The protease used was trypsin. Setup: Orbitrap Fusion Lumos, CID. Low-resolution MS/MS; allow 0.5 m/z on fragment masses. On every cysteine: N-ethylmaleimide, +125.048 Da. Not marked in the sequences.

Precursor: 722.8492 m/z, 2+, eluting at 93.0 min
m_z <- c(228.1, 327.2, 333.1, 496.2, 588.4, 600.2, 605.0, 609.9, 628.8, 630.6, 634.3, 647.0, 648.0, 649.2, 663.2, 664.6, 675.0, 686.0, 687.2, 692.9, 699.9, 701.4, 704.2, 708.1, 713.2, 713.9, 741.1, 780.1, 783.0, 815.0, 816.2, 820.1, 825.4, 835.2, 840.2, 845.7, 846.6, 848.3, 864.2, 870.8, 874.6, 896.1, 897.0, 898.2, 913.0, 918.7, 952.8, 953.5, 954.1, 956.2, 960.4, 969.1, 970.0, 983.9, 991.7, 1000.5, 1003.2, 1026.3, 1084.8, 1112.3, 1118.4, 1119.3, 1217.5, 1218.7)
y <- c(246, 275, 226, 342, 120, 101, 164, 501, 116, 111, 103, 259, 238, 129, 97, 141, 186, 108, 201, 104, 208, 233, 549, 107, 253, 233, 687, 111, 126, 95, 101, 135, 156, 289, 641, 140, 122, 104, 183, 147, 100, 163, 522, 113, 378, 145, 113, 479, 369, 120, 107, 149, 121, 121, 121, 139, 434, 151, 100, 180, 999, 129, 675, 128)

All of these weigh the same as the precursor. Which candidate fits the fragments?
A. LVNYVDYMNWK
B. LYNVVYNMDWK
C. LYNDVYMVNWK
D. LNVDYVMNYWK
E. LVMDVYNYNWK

The answer is D, LNVDYVMNYWK. Counting the matched b and y ions gives 6 for A, 3 for B, 4 for C, 14 for D and 4 for E.

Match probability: 0.99
Fragment annotation:
b2 228.1
b3 327.2
y2 333.1
y3 496.2
b5 605.0
b6-NH3 687.2
b6 704.2
parent-H2O^2 713.9
y5 741.1
b7 835.2
y6 840.2
y7 1003.2
b9 1112.3
y8 1118.4
y8 M+1 1119.3
y9 1217.5
y9 M+1 1218.7